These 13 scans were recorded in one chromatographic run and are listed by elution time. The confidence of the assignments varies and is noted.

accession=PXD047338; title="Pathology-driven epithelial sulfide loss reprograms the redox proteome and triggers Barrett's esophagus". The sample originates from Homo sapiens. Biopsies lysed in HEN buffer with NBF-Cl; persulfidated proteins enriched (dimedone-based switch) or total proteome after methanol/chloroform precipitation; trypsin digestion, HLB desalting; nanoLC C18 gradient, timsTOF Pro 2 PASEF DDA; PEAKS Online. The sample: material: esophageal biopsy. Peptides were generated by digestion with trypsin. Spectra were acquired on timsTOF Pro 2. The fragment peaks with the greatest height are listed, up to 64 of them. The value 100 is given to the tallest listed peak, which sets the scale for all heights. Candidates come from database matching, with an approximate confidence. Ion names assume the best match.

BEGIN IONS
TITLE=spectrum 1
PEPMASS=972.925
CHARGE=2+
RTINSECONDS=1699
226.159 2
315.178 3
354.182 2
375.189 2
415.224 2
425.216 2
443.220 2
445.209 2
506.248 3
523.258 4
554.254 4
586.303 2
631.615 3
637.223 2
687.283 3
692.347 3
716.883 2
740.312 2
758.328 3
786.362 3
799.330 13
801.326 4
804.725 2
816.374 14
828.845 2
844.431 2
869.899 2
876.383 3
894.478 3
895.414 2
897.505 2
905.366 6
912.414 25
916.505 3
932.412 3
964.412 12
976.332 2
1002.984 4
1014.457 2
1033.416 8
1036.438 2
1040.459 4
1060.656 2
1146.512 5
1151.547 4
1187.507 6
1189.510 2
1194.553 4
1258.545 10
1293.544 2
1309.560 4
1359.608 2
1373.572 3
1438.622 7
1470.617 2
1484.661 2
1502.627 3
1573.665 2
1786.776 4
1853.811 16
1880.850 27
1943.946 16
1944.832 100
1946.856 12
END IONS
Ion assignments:
p 1944.83
y(7) 912.41
y(6) 799.33
p-NH3²⁺ 964.41
y(10) 1258.55
b(10) 1033.42
y(12)-CH4SO 1438.62
y(9) 1187.51
b(9) 905.37
b(11) 1146.51
y(8) 1040.46
y(10)-CH4SO 1194.55
b(6)-H2O 554.25
y(12) 1502.63
b(8) 758.33
y(11) 1373.57
b(7) 687.28
y(13) 1573.67
b(5)-H2O 425.22
b(5) 443.22
b(4)-H2O 354.18
y(14)-H2O²⁺ 828.85
b(8)-H2O 740.31
Candidate: AAQTAEDAM(ox)QIMEQM(diox)TK - favoured; alternatively AAQTAEDAM(ox)QIM(diox)EQMTK - outside chance
Protein match: CAP-Gly domain-containing linker protein 1 (CLIP1, P30622); Neutral mass: 1943.835 Da

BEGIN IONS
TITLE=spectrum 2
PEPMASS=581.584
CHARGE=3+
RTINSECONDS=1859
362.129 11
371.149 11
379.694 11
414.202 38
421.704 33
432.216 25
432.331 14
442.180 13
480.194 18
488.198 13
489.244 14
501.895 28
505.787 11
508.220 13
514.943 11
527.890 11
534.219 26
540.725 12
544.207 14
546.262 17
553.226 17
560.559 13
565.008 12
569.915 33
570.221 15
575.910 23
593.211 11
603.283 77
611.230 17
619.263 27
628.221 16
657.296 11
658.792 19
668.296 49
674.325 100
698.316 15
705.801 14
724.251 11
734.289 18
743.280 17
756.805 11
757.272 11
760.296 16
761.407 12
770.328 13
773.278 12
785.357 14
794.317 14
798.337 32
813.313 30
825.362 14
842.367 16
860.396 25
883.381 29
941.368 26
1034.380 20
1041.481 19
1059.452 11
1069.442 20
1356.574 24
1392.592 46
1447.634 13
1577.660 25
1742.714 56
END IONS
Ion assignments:
y(7) 674.33
y(6) 603.28
y(15)-H2O 1392.59
y(4)-H2O 414.20
y(17)²⁺ 798.34
b(8) 813.31
b(10) 941.37
y(17)-H2O 1577.66
y(4) 432.22
p-NH3³⁺ 575.91
b(11) 1069.44
y(5) 546.26
y(9)-NH3 842.37
b(6) 628.22
y(15)²⁺ 705.80
b(5) 489.24
y(8)-NH3 785.36
b(7)-H2O 724.25
y(7)-NH3 657.30
Candidate: FGQGVDNAAGQAGNEAGR, carrying an aluminium ion in place of three protons (+23.958 Da) at an undetermined site - probable
Protein match: Suprabasin (SBSN, Q6UWP8); Neutral mass: 1741.730 Da

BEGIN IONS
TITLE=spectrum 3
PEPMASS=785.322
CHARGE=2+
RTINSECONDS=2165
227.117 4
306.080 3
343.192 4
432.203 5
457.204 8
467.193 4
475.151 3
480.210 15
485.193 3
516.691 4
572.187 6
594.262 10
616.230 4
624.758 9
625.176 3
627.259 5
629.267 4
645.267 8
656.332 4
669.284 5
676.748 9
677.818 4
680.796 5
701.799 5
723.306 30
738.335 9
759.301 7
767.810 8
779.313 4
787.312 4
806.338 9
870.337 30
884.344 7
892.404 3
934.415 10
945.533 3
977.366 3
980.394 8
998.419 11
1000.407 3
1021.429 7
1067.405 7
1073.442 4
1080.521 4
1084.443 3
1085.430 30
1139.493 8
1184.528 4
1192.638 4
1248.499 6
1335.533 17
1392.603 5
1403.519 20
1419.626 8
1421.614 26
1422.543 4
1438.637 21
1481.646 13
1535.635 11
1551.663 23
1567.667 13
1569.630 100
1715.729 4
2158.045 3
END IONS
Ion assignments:
p 1569.63
y(6) 870.34
y(8) 1085.43
y(5) 723.31
y(10) 1335.53
y(7) 998.42
y(4) 594.26
y(6)-CH4SO 806.34
y(9)²⁺ 624.76
y(7)-H2O 980.39
y(8)-CH4SO 1021.43
y(8)-H2O 1067.41
y(9) 1248.50
y(11) 1422.54
b(4)-H2O 467.19
y(9)-NH3²⁺ 616.23
Candidate: FSSYSQM(ox)ENW(diox)SR - probable
Modifications: oxidation on M7 and dioxidation on W10; Elemental formula: C66H92N18O25S; Bonds covered: 8 of 11; Protein match: Plakophilin-1 (PKP1, Q13835); Neutral mass: 1568.629 Da

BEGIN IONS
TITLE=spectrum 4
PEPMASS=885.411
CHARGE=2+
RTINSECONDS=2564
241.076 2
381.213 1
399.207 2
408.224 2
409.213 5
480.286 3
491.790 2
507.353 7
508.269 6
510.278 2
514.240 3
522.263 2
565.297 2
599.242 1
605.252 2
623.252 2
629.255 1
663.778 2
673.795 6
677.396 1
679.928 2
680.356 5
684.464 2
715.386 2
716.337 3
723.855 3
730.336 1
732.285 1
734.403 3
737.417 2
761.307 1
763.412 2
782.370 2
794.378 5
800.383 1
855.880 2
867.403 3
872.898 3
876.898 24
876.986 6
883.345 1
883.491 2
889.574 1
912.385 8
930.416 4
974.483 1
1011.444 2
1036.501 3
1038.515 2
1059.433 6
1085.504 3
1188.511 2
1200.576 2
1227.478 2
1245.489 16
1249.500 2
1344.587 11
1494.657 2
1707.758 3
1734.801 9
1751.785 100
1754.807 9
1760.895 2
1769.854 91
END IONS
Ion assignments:
p-NH3²⁺ 876.90
y(10) 1245.49
y(11) 1344.59
y(7)-H2O 912.39
b(5)-NH3 508.27
y(8) 1059.43
b(4)-NH3 409.21
y(7) 930.42
y(4) 514.24
y(9) 1188.51
y(3) 399.21
y(10)-H2O 1227.48
b(6)-NH3 565.30
y(11)-H2O²⁺ 663.78
y(10)²⁺ 623.25
b(4)-H2O 408.22
y(5) 629.26
Candidate: QPTVVGEEW(ox)VDDHSR - favoured
Neutral mass: 1768.807 Da

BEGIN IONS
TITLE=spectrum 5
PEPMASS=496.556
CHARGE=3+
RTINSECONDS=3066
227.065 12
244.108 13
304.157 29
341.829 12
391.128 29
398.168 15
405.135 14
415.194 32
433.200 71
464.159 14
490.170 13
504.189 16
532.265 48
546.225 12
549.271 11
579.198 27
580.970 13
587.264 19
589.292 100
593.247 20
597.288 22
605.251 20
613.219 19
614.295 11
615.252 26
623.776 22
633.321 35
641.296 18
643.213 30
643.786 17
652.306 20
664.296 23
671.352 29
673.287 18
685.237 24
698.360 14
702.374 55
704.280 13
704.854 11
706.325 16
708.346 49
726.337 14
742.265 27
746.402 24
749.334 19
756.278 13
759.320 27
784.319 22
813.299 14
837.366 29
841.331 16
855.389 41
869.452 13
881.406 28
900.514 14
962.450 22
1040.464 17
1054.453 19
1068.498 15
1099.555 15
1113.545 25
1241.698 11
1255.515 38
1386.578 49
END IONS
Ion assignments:
y(3) 433.20
y(4) 532.27
y(5) 633.32
y(3)-H2O 415.19
y(2) 304.16
b(7) 742.27
y(6) 746.40
b(6) 613.22
Candidate: VAGM(ox)DVELTVEER with an aluminium ion in place of three protons (+23.958 Da) (unlocalised) - probable
Protein match: 14-3-3 protein epsilon (YWHAE, P62258); Neutral mass: 1486.646 Da

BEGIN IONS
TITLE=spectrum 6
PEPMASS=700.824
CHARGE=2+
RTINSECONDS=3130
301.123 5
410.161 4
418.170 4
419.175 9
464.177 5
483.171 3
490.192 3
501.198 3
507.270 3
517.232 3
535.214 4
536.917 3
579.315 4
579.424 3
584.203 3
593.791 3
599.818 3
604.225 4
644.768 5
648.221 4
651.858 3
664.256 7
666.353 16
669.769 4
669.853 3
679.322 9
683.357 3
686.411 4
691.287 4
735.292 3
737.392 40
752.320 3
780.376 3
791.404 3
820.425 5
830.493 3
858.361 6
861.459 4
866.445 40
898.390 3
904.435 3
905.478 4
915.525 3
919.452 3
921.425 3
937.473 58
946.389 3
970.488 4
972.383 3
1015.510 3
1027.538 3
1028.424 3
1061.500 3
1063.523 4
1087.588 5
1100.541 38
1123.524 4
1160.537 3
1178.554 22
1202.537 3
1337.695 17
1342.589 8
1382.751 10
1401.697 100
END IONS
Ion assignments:
y(9) 937.47
y(7) 737.39
y(10) 1100.54
y(6) 666.35
b(6) 664.26
b(4) 464.18
b(5) 535.21
b(7) 735.29
Candidate: N(deam)GQYAEASALYGR - probable; alternatively NGQ(deam)YAEASALYGR - outside chance
Modifications: deamidation on N1; Elemental formula: C60H89N17O22; Bonds covered: 5 of 12; Protein match: Mitochondrial import receptor subunit TOM34 (TOMM34, Q15785); Neutral mass: 1399.633 Da

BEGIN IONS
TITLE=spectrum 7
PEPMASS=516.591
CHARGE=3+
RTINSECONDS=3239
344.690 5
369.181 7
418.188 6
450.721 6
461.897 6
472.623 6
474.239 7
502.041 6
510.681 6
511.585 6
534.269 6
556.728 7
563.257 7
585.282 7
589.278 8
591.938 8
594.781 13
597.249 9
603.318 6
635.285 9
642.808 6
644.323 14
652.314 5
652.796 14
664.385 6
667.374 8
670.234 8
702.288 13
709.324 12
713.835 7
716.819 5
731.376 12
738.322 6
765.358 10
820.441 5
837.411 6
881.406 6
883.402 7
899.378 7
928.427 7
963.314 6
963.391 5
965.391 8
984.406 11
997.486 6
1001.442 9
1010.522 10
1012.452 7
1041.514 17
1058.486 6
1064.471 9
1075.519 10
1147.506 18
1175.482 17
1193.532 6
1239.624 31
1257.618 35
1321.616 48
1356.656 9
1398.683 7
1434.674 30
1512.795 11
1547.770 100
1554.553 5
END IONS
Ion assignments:
p 1547.77
y(10) 1321.62
y(11) 1434.67
b(8) 1041.51
y(9)-H2O 1175.48
y(10)-NH3²⁺ 652.80
b(9)²⁺ 594.78
y(11)-NH3²⁺ 709.32
y(9)²⁺ 597.25
y(8) 1064.47
internal-LM(ox)NV 474.24
b(7) 928.43
y(7)-H2O 883.40
y(5)-NH3 603.32
y(9) 1193.53
b(10)-H2O²⁺ 642.81
Candidate: LLKEYQELM(ox)NVK plus an aluminium ion in place of three protons (+23.958 Da), site not determined - probable
Neutral mass: 1546.751 Da

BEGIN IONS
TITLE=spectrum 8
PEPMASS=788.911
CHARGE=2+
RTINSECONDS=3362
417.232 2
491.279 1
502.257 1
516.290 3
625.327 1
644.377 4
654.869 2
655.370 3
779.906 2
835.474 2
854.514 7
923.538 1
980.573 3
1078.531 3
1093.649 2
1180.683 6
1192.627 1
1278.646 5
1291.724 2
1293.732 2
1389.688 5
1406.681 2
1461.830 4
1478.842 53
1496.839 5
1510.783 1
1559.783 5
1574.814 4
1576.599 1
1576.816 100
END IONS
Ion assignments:
p 1576.82
y(7) 854.51
y(11) 1278.65
y(12)-NH3 1389.69
y(5) 644.38
y(9) 1078.53
y(4) 516.29
p-H2O²⁺ 779.91
y(12)-H3PO4²⁺ 654.87
y(8)-H3PO4 923.54
b(7)-H3PO4 625.33
y(8)-H2O²⁺ 502.26
Candidate: GIQSLGS(ph)PIKVNQR - probable
Modifications: phosphorylation on S7; Elemental formula: C64H114N21O23P; Bonds covered: 5 of 13; Protein match: Sciellin (SCEL, O95171); Neutral mass: 1575.807 Da

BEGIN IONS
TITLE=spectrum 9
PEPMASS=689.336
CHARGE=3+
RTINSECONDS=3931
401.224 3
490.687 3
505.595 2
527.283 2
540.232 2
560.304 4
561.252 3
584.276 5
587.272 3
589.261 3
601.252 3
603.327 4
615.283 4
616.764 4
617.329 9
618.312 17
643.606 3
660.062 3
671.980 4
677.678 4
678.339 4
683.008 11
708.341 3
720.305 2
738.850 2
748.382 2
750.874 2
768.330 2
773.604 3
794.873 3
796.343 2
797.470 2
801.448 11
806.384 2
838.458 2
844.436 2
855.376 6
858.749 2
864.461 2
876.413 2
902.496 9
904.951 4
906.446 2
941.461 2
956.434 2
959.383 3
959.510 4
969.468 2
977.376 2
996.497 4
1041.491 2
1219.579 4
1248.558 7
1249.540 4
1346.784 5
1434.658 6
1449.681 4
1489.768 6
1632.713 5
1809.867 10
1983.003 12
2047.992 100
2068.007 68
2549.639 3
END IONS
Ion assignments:
y(8) 801.45
y(6) 617.33
y(9) 902.50
y(14) 1489.77
y(10) 959.51
b(13) 1449.68
y(17)²⁺ 904.95
y(5) 560.30
y(8)²⁺ 401.22
b(8)-NH3 977.38
y(18)²⁺ 969.47
Candidate: QQ(deam)GFDRNM(ox)LGTLAGANSLR - favoured; alternatively QQGFDRN(deam)M(ox)LGTLAGANSLR - outside chance
Protein match: Plakophilin-1 (PKP1, Q13835); Neutral mass: 2064.986 Da

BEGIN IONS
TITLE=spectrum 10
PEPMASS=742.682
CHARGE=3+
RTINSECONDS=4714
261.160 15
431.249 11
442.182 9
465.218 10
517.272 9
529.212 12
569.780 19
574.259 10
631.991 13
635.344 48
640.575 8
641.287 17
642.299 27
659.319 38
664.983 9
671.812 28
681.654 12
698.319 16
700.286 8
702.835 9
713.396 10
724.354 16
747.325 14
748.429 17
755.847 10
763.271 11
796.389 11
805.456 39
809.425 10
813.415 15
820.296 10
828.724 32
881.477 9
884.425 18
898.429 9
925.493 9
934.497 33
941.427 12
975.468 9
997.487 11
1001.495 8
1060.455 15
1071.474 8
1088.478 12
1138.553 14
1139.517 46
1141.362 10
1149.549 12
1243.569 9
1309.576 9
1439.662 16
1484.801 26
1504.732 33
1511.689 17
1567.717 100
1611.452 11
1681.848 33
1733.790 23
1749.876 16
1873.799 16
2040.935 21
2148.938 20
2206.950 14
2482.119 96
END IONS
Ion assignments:
y(16) 1567.72
y(6) 635.34
y(8) 805.46
b(7) 659.32
y(9) 934.50
y(13)²⁺ 671.81
b(7)-NH3 642.30
b(10) 884.43
y(7) 748.43
b(8)-H2O 698.32
y(2) 261.16
b(6)-NH3 529.21
y(15)²⁺ 755.85
Candidate: GIGM(ox)GNIGPAGM(diox)GMEGIGFGINK - outside chance; alternatively GIGM(ox)GNIGPAGMGM(diox)EGIGFGINK - outside chance
Neutral mass: 2225.024 Da

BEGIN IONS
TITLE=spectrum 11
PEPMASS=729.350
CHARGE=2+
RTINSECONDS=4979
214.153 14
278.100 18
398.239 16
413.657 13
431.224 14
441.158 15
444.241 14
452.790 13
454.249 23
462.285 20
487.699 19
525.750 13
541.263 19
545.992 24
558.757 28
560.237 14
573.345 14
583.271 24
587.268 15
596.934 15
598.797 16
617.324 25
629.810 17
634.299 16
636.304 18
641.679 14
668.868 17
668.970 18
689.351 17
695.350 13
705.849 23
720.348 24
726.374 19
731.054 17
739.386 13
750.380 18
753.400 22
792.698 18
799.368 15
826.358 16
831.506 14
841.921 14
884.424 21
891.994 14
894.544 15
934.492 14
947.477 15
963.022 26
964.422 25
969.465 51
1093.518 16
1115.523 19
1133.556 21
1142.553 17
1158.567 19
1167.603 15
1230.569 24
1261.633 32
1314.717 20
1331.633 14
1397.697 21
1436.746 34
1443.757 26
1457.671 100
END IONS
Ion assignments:
y(8) 969.47
p-H2O²⁺ 720.35
y(10) 1230.57
y(6) 753.40
y(3)-NH3 431.22
Candidate: AGVNFSEFTGVW(ox)K - outside chance
Neutral mass: 1456.685 Da

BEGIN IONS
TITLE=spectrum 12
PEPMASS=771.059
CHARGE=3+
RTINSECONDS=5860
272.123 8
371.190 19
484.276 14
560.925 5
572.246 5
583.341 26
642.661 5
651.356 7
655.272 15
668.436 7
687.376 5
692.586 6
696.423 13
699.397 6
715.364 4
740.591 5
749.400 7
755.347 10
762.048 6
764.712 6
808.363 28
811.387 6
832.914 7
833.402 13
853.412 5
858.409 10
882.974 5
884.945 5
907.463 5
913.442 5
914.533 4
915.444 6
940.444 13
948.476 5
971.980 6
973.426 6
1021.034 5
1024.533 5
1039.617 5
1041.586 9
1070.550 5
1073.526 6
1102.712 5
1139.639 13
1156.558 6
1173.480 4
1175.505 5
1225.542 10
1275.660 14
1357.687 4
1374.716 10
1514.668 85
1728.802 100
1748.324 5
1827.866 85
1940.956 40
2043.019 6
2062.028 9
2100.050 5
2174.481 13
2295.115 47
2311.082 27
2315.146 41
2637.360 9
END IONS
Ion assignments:
y(15) 1728.80
y(16) 1827.87
y(13) 1514.67
y(17) 1940.96
y(14)²⁺ 808.36
b(6) 583.34
b(4) 371.19
b(5) 484.28
b(7) 696.42
b(3) 272.12
Candidate: GDVVIVLTGW(diox)RP(ox)GSGFTNTMR - outside chance; alternatively GDVVIVLTGW(diox)RPGSGFTNTM(ox)R - outside chance
Neutral mass: 2310.155 Da

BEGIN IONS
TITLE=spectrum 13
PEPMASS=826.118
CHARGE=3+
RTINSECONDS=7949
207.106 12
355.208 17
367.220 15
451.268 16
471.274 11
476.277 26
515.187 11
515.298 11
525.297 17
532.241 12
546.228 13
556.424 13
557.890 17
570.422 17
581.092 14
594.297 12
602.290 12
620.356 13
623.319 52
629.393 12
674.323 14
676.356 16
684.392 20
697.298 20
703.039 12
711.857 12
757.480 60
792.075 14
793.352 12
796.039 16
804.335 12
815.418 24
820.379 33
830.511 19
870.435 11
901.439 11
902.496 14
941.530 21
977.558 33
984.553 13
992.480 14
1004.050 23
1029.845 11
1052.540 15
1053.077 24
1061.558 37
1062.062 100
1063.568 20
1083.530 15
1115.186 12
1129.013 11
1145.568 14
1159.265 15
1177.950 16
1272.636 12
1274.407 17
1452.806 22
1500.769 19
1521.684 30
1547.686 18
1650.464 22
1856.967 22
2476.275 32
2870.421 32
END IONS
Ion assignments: nothing assigned
Candidate: no peptide assigned
Neutral mass: 2475.332 Da